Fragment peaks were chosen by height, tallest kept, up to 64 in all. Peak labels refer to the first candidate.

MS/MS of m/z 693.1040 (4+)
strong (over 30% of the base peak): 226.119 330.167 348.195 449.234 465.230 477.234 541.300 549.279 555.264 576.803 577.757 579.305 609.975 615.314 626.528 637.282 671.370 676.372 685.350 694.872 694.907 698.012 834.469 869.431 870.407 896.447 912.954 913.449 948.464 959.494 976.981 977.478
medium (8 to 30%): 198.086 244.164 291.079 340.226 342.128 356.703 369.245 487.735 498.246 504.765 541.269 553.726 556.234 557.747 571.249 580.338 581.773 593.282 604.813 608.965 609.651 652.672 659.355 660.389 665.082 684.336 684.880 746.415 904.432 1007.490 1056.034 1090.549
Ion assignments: {"y7": 671.370, "y13 2+": 659.355, "y17 2+": 869.431, "y18 2+": 912.954, "y18 3+": 608.965, "y19 2+": 948.464, "y20 2+": 976.981, "y23 2+": 1090.549, "b3": 348.195, "b4": 477.234, "y18-NH3 2+": 904.432, "y18 2+ isotope": 913.449, "y20 2+ isotope": 977.478}
Candidates:
* IYAELAGVGASADAYHLTASHPEGLGAK	90%
Formula: C123H189N33O40; Mass error: +3.6 ppm; Bonds covered: 9 of 27; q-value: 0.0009; Protein: 3-oxoacyl-[acyl-carrier-protein] synthase 2 (fabF, A0A5C6KU96)

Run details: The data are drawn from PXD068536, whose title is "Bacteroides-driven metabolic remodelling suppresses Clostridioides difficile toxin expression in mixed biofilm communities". Source organism: Phocaeicola dorei CL02T00C15. Sample conditions: strain: CL02T00C15; medium: SAB+ broth. The peptides result from digestion with trypsin. Source instrument: timsTOF Pro.